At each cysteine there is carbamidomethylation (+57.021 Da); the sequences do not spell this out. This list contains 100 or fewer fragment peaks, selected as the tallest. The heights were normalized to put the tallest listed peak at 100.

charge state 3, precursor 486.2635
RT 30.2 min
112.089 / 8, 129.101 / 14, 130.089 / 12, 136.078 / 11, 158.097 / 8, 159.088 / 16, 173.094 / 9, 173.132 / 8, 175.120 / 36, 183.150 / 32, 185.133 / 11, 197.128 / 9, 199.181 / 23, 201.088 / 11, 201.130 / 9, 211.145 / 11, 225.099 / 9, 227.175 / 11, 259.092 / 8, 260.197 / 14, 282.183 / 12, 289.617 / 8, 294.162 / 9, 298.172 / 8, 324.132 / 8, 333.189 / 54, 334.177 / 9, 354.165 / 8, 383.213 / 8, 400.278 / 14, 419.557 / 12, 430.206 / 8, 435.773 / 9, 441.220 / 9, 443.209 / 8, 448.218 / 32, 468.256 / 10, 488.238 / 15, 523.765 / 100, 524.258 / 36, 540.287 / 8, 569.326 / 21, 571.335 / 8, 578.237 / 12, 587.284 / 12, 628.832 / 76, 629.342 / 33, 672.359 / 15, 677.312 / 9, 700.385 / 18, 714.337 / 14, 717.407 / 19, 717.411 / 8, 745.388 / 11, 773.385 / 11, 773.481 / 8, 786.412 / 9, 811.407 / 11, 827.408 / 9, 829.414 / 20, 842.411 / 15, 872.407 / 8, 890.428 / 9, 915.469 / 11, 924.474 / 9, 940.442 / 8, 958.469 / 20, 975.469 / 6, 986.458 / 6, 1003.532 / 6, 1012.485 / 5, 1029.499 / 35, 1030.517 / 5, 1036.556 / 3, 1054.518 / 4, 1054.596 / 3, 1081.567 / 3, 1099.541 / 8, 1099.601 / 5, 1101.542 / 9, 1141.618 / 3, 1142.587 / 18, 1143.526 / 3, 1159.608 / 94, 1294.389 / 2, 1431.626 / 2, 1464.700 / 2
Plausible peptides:
1. LSPLAEELRDSAR 0.99
Modified residues: none
Monoisotopic mass: 1455.7682 Da
Mass error: +0.4 ppm
Share of listed intensity explained: 53%
Bonds covered: 9 of 12
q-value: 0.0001
Observed mass: 1455.769 Da
Peaks accounted for: {"y1": 175.120, "y3": 333.189, "y4": 448.218, "y6": 717.407, "y8": 975.469, "y8 2+": 488.238, "y9 2+": 523.765, "y10": 1159.608, "y11 2+": 628.832, "y11 3+": 419.557, "y12 2+": 672.359, "b3": 298.172, "y4-H2O": 430.206, "y5-NH3": 587.284, "y6-NH3": 700.385, "y7-NH3": 829.414, "y8-NH3": 958.469, "y9-NH3": 1029.499, "y10-H2O": 1141.618, "y10-NH3": 1142.587, "int(PL-CO)": 183.150, "int(AE)": 201.088, "int(PL)": 211.145, "int(EE)": 259.092, "int(PLA)": 282.183}

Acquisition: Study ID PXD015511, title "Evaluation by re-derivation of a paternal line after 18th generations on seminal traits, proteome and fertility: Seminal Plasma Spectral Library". Taxonomy: Oryctolagus cuniculus. Conditions of this sample: strain: paternal line R; material: seminal plasma; extract: 1D SDS-PAGE gel slices, in-gel trypsin digest. Digestion of the proteins employed trypsin. Source instrument: TripleTOF 5600.